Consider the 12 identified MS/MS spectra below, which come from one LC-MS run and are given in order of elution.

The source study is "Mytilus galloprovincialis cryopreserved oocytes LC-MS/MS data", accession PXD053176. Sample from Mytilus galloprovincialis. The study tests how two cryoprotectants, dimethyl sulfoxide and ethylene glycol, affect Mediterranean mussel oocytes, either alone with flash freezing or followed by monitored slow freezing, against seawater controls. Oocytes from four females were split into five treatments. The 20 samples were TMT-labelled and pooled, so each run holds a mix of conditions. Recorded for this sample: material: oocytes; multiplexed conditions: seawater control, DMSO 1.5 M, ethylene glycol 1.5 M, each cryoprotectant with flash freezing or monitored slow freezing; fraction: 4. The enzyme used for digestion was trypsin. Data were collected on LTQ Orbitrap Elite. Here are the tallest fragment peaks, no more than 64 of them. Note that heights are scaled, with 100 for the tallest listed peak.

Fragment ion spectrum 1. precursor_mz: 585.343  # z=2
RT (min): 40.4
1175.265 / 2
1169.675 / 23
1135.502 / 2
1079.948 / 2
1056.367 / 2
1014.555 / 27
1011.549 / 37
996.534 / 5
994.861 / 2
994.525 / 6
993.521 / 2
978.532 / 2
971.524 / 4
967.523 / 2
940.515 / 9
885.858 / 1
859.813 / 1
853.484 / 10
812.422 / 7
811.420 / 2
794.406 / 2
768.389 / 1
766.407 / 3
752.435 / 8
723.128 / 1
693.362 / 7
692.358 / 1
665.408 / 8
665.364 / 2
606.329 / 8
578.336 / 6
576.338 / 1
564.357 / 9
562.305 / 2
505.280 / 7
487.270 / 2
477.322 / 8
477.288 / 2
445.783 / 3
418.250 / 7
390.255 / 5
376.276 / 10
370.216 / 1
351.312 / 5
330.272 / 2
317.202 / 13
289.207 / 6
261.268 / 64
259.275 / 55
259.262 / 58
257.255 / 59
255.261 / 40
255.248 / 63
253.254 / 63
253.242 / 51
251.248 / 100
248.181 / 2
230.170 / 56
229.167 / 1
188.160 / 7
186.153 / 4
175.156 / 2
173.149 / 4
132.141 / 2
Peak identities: 376.276: y(1) +K[TMT6plex] | 477.322: y(2) +T | 564.357: y(3) +S | 665.408: y(4) +T | 752.435: y(5) +S | 853.484: y(6) +T | 317.202: b(1) +[TMT6plex]-S | 418.250: b(2) +T | 505.280: b(3) +S | 606.329: b(4) +T | 693.362: b(5) +S | 794.406: b(6) +T | 487.270: b(3)-H2O | 289.207: a(1) | 390.255: a(2) | 477.288: a(3) | 578.336: a(4) | 665.364: a(5) | 576.338: parent-H2O 2+ | 1169.675: parent | 230.170: intact tag
Peptide: [TMT6plex]-STSTSTK[TMT6plex]
Posterior probability: 90%
Modified residues: a TMT 6/10/11-plex tag on the N-terminus and a TMT 6/10/11-plex tag on K7
Chemical formula: C43[13C]8H90N10[15N]2O18
Bond coverage: 6 of 6
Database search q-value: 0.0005
Organism: Mytilus galloprovincialis
Neutral mass: 1168.671 Da

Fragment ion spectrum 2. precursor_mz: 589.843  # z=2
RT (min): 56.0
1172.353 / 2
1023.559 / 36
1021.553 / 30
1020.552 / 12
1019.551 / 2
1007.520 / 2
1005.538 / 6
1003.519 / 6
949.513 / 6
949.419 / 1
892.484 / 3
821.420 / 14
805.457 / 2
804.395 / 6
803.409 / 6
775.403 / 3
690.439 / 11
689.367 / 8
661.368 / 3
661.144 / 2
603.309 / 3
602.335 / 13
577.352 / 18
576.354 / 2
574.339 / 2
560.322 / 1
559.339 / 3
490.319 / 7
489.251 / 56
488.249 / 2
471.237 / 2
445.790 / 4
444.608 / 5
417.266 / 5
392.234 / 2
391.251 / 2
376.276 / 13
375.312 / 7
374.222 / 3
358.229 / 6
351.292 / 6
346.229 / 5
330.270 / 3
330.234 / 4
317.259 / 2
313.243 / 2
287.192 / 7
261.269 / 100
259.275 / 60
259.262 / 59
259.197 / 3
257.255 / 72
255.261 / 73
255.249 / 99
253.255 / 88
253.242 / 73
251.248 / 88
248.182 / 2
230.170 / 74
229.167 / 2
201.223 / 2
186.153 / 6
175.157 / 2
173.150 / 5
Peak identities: 376.276: y(1) +K[TMT6plex] | 490.319: y(2) +N | 577.352: y(3) +S | 690.439: y(4) +I | 805.457: y(5) +D | 287.192: b(1) +[TMT6plex]-G | 374.222: b(2) +S | 489.251: b(3) +D | 602.335: b(4) +I | 689.367: b(5) +S | 803.409: b(6) +N | 559.339: y(3)-H2O | 560.322: y(3)-NH3 | 471.237: b(3)-H2O | 259.197: a(1) | 346.229: a(2) | 574.339: a(4) | 661.368: a(5) | 230.170: intact tag
Peptide: [TMT6plex]-GSDISNK[TMT6plex]
Posterior probability: 90%
Modified residues: a TMT 6/10/11-plex tag on the N-terminus and a TMT 6/10/11-plex tag on K7
Chemical formula: C44[13C]8H89N11[15N]2O17
Bond coverage: 6 of 6
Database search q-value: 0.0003
Organism: Mytilus galloprovincialis
Neutral mass: 1177.671 Da

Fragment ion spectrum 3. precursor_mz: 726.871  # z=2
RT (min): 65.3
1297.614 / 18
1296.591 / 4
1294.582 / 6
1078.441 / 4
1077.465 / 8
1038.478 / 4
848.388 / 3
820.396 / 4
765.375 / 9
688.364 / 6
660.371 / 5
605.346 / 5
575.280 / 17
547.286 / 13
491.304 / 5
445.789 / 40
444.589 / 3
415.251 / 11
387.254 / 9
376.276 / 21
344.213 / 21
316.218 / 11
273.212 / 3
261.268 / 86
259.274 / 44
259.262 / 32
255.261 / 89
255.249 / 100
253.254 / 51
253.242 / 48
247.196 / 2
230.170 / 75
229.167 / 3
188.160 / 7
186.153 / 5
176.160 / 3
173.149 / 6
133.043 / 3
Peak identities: 376.276: y(1) +K[TMT6plex] | 491.304: y(2) +D | 605.346: y(3) +N | 765.375: y(4) +C[Carbamidomethyl] | 344.213: b(1) +[TMT6plex]-N | 415.251: b(2) +A | 575.280: b(3) +C[Carbamidomethyl] | 688.364: b(4) +L | 848.388: b(5) +C[Carbamidomethyl] | 1077.465: b(7) +ND | 316.218: a(1) | 387.254: a(2) | 547.286: a(3) | 660.371: a(4) | 820.396: a(5) | 133.043: immonium C(cam) | 230.170: intact tag
Peptide: [TMT6plex]-NAC[Carbamidomethyl]LC[Carbamidomethyl]NDK[TMT6plex]
Posterior probability: 99%
Modified residues: a TMT 6/10/11-plex tag on the N-terminus, carbamidomethylation on C3, carbamidomethylation on C5 and a TMT 6/10/11-plex tag on K8
Chemical formula: C53[13C]8H103N15[15N]2O19S2
Bond coverage: 7 of 7
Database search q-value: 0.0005
Organism: Mytilus galloprovincialis
Neutral mass: 1451.727 Da

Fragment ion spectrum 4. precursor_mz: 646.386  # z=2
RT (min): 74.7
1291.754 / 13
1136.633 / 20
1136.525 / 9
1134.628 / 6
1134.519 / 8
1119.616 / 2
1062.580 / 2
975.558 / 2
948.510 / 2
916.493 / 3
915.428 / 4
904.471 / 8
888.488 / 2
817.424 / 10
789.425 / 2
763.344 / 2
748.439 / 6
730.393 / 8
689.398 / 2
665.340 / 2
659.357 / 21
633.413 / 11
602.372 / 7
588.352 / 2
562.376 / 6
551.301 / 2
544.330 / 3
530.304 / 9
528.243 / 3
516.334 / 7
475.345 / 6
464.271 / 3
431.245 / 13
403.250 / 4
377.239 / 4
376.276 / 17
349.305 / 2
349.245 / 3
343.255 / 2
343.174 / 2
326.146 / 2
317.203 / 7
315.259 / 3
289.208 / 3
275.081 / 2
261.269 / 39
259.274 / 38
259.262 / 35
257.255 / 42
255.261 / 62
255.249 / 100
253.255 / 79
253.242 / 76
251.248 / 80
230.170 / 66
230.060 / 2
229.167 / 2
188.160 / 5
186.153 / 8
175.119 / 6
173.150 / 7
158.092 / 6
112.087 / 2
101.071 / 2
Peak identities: 376.276: y(1) +K[TMT6plex] | 475.345: y(2) +V | 562.376: y(3) +S | 633.413: y(4) +A | 748.439: y(5) +D | 317.203: b(1) +[TMT6plex]-S | 431.245: b(2) +N | 544.330: b(3) +I | 659.357: b(4) +D | 730.393: b(5) +A | 817.424: b(6) +S | 916.493: b(7) +V | 289.208: a(1) | 403.250: a(2) | 516.334: a(3) | 789.425: a(6) | 1291.754: parent | 230.170: intact tag
Peptide: [TMT6plex]-SNIDASVK[TMT6plex]
Posterior probability: 90%
Modified residues: a TMT 6/10/11-plex tag on the N-terminus and a TMT 6/10/11-plex tag on K8
Chemical formula: C50[13C]8H100N12[15N]2O18
Bond coverage: 7 of 7
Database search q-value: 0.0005
Organism: Mytilus galloprovincialis
Neutral mass: 1290.757 Da

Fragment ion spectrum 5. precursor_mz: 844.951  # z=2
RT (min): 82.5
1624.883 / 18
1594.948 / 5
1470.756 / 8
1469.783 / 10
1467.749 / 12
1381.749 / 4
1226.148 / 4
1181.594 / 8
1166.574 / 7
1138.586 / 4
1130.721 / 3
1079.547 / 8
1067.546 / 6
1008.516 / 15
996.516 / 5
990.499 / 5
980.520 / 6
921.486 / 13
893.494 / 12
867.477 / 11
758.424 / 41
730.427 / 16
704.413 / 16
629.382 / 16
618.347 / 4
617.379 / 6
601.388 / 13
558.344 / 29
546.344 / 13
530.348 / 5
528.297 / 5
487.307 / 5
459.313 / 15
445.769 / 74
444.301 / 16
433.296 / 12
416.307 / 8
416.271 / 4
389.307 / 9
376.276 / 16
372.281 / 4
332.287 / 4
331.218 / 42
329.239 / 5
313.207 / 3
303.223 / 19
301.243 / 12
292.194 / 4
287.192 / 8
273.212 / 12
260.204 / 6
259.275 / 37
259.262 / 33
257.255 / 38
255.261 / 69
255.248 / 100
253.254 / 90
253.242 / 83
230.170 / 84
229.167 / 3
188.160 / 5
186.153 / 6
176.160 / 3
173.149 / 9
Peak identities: 376.276: y(1) +K[TMT6plex] | 331.218: b(1) +[TMT6plex]-T | 444.301: b(2) +I | 558.344: b(3) +N | 629.382: b(4) +A | 758.424: b(5) +E | 921.486: b(6) +Y | 1008.516: b(7) +S | 1079.547: b(8) +A | 459.313: y(2)-CH4SO | 546.344: y(3)-CH4SO | 617.379: y(4)-CH4SO | 704.413: y(5)-CH4SO | 867.477: y(6)-CH4SO | 996.516: y(7)-CH4SO | 1181.594: y(9)-CH4SO | 990.499: b(7)-H2O | 303.223: a(1) | 416.307: a(2) | 530.348: a(3) | 601.388: a(4) | 730.427: a(5) | 893.494: a(6) | 980.520: a(7) | 230.170: intact tag
Peptide: [TMT6plex]-TINAEYSASM[Oxidation]K[TMT6plex]
Posterior probability: 99%
Modified residues: a TMT 6/10/11-plex tag on the N-terminus, oxidation on M10 and a TMT 6/10/11-plex tag on K11
Chemical formula: C67[13C]8H123N15[15N]2O24S
Bond coverage: 9 of 10
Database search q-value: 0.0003
Organism: Mytilus galloprovincialis
Neutral mass: 1687.887 Da

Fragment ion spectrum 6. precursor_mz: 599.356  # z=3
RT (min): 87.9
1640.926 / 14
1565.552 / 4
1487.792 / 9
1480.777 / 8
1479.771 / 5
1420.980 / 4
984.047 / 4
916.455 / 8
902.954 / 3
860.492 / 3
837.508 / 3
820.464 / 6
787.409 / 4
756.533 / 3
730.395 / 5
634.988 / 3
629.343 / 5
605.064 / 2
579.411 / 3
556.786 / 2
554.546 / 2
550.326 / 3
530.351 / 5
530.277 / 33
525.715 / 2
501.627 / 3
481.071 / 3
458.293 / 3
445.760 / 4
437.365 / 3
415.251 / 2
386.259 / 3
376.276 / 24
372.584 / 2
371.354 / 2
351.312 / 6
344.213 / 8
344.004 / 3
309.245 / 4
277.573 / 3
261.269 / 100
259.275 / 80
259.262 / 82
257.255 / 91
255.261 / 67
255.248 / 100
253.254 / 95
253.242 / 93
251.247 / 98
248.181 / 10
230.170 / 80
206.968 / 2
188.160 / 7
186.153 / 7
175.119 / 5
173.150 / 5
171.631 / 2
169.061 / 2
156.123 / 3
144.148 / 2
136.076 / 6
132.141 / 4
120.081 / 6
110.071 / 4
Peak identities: 376.276: y(1) +K[TMT6plex] | 344.213: b(1) +[TMT6plex]-N | 415.251: b(2) +A | 530.277: b(3) +D | 629.343: b(4) +V | 730.395: b(5) +T | 787.409: b(6) +G | 916.455: b(7) +E | 120.081: immonium F | 230.170: intact tag
Peptide: [TMT6plex]-NADVTGEFK[TMT6plex]K[TMT6plex]
Posterior probability: 90%
Modified residues: a TMT 6/10/11-plex tag on the N-terminus, a TMT 6/10/11-plex tag on K9 and a TMT 6/10/11-plex tag on K10
Chemical formula: C72[13C]12H137N16[15N]3O23
Bond coverage: 8 of 9
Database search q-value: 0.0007
Neutral mass: 1795.046 Da

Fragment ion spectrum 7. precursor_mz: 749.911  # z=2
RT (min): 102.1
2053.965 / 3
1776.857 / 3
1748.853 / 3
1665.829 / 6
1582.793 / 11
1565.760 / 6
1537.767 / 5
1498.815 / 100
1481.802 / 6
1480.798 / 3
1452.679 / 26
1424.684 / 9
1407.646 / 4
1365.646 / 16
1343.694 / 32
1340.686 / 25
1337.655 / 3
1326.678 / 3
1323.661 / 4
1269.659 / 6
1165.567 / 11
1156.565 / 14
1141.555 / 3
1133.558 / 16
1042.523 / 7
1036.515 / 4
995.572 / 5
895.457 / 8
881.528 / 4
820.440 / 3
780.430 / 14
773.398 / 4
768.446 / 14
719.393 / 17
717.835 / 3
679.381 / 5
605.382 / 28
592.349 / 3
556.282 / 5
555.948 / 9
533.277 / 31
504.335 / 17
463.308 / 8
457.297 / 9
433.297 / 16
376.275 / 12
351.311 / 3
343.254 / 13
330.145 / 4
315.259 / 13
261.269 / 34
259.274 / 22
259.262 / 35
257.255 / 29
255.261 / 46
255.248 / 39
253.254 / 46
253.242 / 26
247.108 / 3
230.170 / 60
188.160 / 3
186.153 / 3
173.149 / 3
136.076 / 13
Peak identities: 376.275: y(1) +K[TMT6plex] | 463.308: y(2) +S | 592.349: y(3) +E | 679.381: y(4) +S | 780.430: y(5) +T | 895.457: y(6) +D | 1042.523: y(7) +F | 1156.565: y(8) +N | 343.254: b(1) +[TMT6plex]-I | 457.297: b(2) +N | 719.393: b(4) +FD | 820.440: b(5) +T | 1036.515: b(7) +SE | 315.259: a(1) | 1498.815: parent | 230.170: intact tag
Peptide: [TMT6plex]-INFDTSESK[TMT6plex]
Posterior probability: 90%
Modified residues: a TMT 6/10/11-plex tag on the N-terminus and a TMT 6/10/11-plex tag on K9
Chemical formula: C60[13C]8H109N13[15N]2O22
Bond coverage: 8 of 8
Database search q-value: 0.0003
Organism: Mytilus galloprovincialis
Neutral mass: 1497.807 Da

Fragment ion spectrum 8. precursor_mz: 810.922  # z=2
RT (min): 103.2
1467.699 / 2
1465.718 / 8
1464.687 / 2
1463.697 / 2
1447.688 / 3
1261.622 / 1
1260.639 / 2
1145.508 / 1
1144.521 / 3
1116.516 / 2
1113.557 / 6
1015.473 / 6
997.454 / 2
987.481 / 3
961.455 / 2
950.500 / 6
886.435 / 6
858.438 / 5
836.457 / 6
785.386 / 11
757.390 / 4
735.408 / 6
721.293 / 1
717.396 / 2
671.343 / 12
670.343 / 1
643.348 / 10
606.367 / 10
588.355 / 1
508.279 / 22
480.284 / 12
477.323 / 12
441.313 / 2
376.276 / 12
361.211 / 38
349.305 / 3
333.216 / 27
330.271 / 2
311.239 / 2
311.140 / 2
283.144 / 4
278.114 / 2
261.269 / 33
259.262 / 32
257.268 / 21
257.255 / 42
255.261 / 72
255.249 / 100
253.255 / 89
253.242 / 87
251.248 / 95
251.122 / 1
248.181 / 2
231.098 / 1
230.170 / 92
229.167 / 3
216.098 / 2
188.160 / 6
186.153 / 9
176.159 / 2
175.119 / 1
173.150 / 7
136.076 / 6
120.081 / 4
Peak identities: 376.276: y(1) +K[TMT6plex] | 477.323: y(2) +T | 606.367: y(3) +E | 735.408: y(4) +E | 836.457: y(5) +T | 950.500: y(6) +N | 1113.557: y(7) +Y | 1260.639: y(8) +F | 361.211: b(1) +[TMT6plex]-M | 508.279: b(2) +F | 671.343: b(3) +Y | 785.386: b(4) +N | 886.435: b(5) +T | 1015.473: b(6) +E | 1144.521: b(7) +E | 588.355: y(3)-H2O | 717.396: y(4)-H2O | 333.216: a(1) | 480.284: a(2) | 643.348: a(3) | 757.390: a(4) | 858.438: a(5) | 987.481: a(6) | 1116.516: a(7) | 120.081: immonium F | 136.076: immonium Y | 230.170: intact tag
Peptide: [TMT6plex]-MFYNTEETK[TMT6plex]
Posterior probability: 99%
Modified residues: a TMT 6/10/11-plex tag on the N-terminus and a TMT 6/10/11-plex tag on K9
Chemical formula: C67[13C]8H115N13[15N]2O22S
Bond coverage: 8 of 8
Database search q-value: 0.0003
Organism: Mytilus galloprovincialis
Neutral mass: 1619.829 Da

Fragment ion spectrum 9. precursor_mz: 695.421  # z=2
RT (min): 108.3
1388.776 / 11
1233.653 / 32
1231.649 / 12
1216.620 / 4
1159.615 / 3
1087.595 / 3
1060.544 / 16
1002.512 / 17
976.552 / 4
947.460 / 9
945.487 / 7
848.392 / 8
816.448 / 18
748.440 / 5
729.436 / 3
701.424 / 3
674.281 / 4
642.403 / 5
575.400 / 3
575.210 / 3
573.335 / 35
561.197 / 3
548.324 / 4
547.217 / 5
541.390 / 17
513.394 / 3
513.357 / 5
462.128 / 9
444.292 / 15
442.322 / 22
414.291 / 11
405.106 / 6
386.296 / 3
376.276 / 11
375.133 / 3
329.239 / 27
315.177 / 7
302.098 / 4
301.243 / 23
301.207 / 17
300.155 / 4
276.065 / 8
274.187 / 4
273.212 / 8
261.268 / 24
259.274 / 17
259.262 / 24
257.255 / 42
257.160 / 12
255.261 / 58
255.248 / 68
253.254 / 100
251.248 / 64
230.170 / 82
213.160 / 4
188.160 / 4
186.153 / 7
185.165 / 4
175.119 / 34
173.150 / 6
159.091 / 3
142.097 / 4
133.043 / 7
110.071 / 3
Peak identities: 376.276: y(1) +K[TMT6plex] | 548.324: y(3) +GD | 748.440: y(5) +SL | 976.552: y(7) +VE | 301.207: b(1) +[TMT6plex]-A | 414.291: b(2) +I | 513.357: b(3) +V | 642.403: b(4) +E | 729.436: b(5) +S | 273.212: a(1) | 386.296: a(2) | 230.170: intact tag
Peptide: [TMT6plex]-AIVESLGDK[TMT6plex]
Posterior probability: 90%
Modified residues: a TMT 6/10/11-plex tag on the N-terminus and a TMT 6/10/11-plex tag on K9
Chemical formula: C56[13C]8H110N12[15N]2O19
Bond coverage: 7 of 8
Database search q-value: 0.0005
Organism: Mytilus galloprovincialis
Neutral mass: 1388.827 Da

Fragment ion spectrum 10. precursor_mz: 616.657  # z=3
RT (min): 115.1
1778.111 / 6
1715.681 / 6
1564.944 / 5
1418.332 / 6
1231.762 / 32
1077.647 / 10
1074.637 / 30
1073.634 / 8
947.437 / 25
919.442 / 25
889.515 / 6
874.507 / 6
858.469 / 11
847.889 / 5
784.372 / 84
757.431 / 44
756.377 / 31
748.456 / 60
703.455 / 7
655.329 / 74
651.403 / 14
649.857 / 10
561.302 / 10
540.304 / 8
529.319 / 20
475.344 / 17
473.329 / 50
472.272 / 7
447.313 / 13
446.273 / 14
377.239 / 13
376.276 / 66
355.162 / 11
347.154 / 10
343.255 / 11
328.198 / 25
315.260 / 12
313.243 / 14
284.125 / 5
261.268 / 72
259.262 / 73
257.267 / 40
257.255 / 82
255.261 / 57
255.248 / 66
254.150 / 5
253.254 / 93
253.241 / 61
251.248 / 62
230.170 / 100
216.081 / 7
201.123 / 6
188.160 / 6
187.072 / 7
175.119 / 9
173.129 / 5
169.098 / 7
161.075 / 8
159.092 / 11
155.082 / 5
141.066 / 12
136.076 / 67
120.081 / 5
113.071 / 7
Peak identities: 376.276: y(1) +K[TMT6plex] | 473.329: y(2) +P | 377.239: b(1) +[TMT6plex]-F | 540.304: b(2) +Y | 655.329: b(3) +D | 784.372: b(4) +E | 947.437: b(5) +Y | 756.377: a(4) | 919.442: a(5) | 120.081: immonium F | 136.076: immonium Y | 230.170: intact tag
Peptide: [TMT6plex]-FYDEYVNNTPK[TMT6plex]
Posterior probability: 99%
Modified residues: a TMT 6/10/11-plex tag on the N-terminus and a TMT 6/10/11-plex tag on K11
Chemical formula: C80[13C]8H128N16[15N]2O25
Bond coverage: 7 of 10
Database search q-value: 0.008
Organism: Mytilus galloprovincialis
Neutral mass: 1846.949 Da

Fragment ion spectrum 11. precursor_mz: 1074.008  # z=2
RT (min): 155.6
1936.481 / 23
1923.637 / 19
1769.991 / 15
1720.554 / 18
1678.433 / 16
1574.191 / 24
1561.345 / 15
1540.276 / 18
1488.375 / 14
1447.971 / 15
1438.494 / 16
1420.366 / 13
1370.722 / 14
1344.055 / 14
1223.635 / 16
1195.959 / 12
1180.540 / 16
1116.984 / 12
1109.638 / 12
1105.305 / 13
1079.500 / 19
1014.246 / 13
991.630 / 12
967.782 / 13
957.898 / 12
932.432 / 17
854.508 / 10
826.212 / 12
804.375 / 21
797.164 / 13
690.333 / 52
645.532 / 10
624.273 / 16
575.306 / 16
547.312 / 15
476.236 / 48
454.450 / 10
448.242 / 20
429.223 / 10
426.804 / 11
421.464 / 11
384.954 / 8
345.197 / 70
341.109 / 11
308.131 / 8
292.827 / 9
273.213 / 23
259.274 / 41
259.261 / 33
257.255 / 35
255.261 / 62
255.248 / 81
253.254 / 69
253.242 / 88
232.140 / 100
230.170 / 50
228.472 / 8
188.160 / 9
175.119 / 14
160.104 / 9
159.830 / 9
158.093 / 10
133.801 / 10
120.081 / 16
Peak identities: 175.119: y(1) +R | 232.140: y(2) +G | 624.273: y(5) +NYD | 345.197: b(1) +[TMT6plex]-D | 476.236: b(2) +M | 575.306: b(3) +V | 690.333: b(4) +D | 804.375: b(5) +N | 932.432: b(6) +Q | 1079.500: b(7) +F | 1180.540: b(8) +T | 158.093: y(1)-NH3 | 448.242: a(2) | 547.312: a(3) | 120.081: immonium F | 230.170: intact tag
Peptide: [TMT6plex]-DMVDNQFTVIMNYDGR
Posterior probability: 99%
Modified residues: a TMT 6/10/11-plex tag on the N-terminus
Chemical formula: C89[13C]4H144N23[15N]O30S2
Bond coverage: 11 of 15
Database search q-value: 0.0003
Organism: Mytilus galloprovincialis
Neutral mass: 2146.001 Da

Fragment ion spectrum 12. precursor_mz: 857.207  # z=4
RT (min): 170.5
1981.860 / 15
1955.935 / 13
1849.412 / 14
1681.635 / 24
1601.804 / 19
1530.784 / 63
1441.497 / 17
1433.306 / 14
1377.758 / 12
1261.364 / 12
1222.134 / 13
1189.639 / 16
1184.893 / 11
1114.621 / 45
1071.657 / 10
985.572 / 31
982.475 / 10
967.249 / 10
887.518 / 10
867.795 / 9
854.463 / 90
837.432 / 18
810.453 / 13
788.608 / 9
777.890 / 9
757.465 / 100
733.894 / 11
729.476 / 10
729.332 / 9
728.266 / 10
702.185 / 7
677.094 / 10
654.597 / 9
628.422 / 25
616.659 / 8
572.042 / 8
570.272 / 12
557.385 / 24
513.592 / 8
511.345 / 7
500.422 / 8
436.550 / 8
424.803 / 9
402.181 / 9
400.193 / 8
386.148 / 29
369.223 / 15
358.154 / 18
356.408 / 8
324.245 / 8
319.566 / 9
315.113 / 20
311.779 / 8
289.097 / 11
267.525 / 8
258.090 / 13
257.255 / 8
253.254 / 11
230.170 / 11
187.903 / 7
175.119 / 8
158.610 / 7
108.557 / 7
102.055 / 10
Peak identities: 175.119: y(1) +R | 854.463: y(7) | 1530.784: y(13) | 1601.804: y(14) +A | 557.385: b(3) +[TMT6plex]-ITI | 628.422: b(4) +A | 757.465: b(5) +E | 985.572: b(7) +VE | 1114.621: b(8) +E | 837.432: y(7)-NH3 | 258.090: PC[Carbamidomethyl] internal | 289.097: C[Carbamidomethyl]GA internal | 315.113: PC[Carbamidomethyl]G internal | 386.148: PC[Carbamidomethyl]GA internal | 402.181: C[Carbamidomethyl]GAI internal | 570.272: PC[Carbamidomethyl]GAIA internal | 102.055: immonium E | 230.170: intact tag
Peptide: [TMT6plex]-ITIAEVEEIVPC[Carbamidomethyl]GAIAPEDVHVPHAFVQR
Posterior probability: 90%
Modified residues: a TMT 6/10/11-plex tag on the N-terminus and carbamidomethylation on C12
Chemical formula: C151[13C]4H246N39[15N]O45S
Bond coverage: 9 of 28
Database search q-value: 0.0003
Organism: Mytilus galloprovincialis
Neutral mass: 3424.799 Da